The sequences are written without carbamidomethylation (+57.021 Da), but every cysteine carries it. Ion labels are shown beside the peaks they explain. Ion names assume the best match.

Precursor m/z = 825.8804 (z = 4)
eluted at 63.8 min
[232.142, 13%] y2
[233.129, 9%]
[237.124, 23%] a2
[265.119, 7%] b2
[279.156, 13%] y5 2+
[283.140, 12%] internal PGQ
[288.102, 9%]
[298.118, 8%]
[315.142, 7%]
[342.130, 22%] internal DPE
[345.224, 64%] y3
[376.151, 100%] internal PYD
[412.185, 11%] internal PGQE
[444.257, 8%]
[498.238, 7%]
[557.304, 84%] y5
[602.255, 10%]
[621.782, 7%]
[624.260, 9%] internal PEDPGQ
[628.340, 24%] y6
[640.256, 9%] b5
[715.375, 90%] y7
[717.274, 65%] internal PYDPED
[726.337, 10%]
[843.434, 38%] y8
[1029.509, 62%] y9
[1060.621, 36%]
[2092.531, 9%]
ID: YTPYDPEDPGQETNVSMSFIWQSAPDIGR [0.90]
Monoisotopic mass: 3299.4717 Da; Bond coverage: 9 of 28; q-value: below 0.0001; Residues whose order the peaks leave open: Y1-T2, P3-D5, P6-I20, P25-D26, G28-R29

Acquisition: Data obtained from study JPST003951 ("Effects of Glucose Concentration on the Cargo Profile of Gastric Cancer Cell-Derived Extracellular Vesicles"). Taxonomy: Mus musculus. Recorded for this sample: strain: GAN-KP gastric cancer cells; material: extracellular vesicles from conditioned medium. The peptides result from digestion with trypsin. Acquisition was done on Q Exactive.